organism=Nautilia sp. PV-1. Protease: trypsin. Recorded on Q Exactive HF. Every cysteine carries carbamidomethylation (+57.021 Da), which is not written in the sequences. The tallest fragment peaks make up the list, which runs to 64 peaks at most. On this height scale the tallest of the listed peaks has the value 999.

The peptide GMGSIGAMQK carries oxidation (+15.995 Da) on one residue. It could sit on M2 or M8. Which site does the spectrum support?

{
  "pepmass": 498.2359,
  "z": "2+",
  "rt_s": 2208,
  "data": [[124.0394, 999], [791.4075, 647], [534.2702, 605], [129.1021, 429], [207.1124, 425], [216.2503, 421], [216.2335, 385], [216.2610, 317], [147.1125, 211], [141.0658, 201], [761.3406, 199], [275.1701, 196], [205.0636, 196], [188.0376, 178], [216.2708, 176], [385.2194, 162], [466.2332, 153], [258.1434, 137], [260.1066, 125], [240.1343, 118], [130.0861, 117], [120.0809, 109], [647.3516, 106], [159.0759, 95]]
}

The modification is assigned to M2: GM[Oxidation]GSIGAMQK. Evidence: b2 at 205.0636, y5 at 534.2702 and y8 at 791.4075. Fits M2. Does not fit M8.

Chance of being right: 0.99
Assignments:
| m/z | ion |
|---|---|
| 147.1125 | y1 +K |
| 275.1701 | y2 +Q |
| 534.2702 | y5 +GAM |
| 647.3516 | y6 +I |
| 791.4075 | y8 +GS |
| 205.0636 | b2 +GM[Oxidation] |
| 129.1021 | y1-H2O |
| 130.0861 | y1-NH3 |
| 258.1434 | y2-NH3 |
| 141.0658 | b2-CH4SO |
| 466.2332 | prec-CH4SO^2+ |
| 260.1066 | int. GAM |